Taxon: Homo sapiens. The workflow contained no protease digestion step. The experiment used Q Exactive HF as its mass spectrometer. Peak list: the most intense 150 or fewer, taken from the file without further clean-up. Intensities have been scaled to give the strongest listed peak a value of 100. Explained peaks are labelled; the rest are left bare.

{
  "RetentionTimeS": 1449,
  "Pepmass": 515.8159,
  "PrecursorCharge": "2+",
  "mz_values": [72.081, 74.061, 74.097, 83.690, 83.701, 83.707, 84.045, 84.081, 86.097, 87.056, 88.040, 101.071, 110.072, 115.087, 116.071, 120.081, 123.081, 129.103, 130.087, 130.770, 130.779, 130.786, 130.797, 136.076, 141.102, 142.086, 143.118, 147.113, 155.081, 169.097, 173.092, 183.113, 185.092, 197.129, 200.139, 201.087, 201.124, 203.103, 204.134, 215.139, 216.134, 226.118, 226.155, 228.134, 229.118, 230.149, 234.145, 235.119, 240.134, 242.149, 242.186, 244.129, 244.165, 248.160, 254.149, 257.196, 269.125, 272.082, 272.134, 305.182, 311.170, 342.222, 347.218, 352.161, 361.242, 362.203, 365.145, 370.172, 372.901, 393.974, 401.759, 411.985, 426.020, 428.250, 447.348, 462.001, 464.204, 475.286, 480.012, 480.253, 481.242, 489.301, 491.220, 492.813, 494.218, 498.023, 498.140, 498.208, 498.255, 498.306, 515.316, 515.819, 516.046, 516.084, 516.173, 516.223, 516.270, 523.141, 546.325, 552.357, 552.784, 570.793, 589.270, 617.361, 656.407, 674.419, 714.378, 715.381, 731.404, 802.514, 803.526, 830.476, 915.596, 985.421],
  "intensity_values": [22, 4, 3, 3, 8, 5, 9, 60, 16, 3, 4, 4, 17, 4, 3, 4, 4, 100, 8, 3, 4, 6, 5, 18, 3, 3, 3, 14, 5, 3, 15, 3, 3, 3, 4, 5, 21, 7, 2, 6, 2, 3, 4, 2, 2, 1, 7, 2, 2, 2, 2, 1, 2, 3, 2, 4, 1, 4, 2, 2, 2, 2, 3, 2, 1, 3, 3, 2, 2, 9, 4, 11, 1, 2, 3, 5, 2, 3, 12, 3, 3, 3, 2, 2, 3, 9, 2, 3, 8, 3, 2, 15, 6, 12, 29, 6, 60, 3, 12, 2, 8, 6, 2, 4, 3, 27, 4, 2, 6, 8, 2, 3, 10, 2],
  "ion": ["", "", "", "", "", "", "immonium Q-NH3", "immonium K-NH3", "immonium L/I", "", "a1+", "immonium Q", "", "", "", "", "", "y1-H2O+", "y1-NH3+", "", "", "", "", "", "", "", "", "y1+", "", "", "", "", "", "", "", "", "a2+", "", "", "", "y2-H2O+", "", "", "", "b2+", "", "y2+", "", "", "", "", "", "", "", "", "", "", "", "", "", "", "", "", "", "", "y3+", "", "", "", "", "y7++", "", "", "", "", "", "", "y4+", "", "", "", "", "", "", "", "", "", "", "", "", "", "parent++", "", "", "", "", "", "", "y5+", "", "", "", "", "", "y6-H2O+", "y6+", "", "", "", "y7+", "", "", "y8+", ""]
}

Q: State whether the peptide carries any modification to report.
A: No, none.

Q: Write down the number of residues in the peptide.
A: Peptide length = 9 residues.

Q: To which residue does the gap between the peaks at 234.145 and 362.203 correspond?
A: The observed gap, 128.058, agrees with the residue mass of glutamine (Q), 128.059.

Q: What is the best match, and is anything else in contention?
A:
- DIKKALQSK | almost certain

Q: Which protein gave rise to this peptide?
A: SH3 domain-containing kinase-binding protein 1 (SH3KBP1, Q96B97), residues 657 to 665.

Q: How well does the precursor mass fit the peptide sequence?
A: Theoretical m/z 515.8164; mass error -1.0 ppm.

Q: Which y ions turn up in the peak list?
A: y1, y2, y3, y4, y5, y6, y7 and y8.

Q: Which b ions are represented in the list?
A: b2.